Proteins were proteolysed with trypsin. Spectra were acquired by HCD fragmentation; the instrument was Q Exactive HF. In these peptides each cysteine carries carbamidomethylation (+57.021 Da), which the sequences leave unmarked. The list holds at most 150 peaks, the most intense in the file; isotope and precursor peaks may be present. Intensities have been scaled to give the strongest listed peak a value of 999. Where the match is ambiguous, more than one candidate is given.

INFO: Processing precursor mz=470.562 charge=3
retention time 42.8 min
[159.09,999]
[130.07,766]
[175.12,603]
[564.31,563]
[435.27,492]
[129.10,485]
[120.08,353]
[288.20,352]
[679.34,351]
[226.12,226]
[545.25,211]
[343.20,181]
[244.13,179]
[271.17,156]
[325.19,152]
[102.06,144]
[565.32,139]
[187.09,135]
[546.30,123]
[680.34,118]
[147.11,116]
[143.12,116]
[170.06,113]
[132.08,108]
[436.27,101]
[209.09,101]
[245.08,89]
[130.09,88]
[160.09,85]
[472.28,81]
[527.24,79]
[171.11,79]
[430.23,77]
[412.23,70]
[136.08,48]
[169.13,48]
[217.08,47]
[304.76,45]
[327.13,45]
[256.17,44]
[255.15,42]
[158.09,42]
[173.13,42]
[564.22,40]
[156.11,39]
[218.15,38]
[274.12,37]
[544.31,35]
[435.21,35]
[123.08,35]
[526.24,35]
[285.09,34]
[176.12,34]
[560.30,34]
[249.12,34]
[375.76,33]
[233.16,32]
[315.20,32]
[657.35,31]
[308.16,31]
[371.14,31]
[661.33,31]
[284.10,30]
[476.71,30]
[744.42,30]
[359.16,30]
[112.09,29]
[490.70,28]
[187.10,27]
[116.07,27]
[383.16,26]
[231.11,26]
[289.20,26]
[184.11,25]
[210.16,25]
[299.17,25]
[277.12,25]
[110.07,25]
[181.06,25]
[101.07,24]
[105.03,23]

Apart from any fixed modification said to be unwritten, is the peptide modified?
No.

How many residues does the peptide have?
11 amino acid residues.

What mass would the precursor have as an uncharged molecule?
1408.664 Da, from (m/z − 1.00728) × 3.

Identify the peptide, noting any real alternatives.
* DKVSDWDEFLR (99%)

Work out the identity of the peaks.
imm. E = 102.06, imm. R-17 = 112.09, imm. F = 120.08, y1-17 = 158.09, imm. W = 159.09, imm. W M+1 = 160.09, y1 = 175.12, y1 M+1 = 176.12, int. DE-28 = 217.08, b2-18 = 226.12, b2 = 244.13, int. DE = 245.08, int. EF-28 = 249.12, y2-17 = 271.17, int. EF = 277.12, y2 = 288.20, y2 M+1 = 289.20, a3 = 315.20, b3-18 = 325.19, b3 = 343.20, b4 = 430.23, y3 = 435.27, y3 M+1 = 436.27, b5-18 = 527.24, b5 = 545.25, y4-18 = 546.30, y4 = 564.31, y4 M+1 = 565.32, y5-18 = 661.33, y5 = 679.34, y5 M+1 = 680.34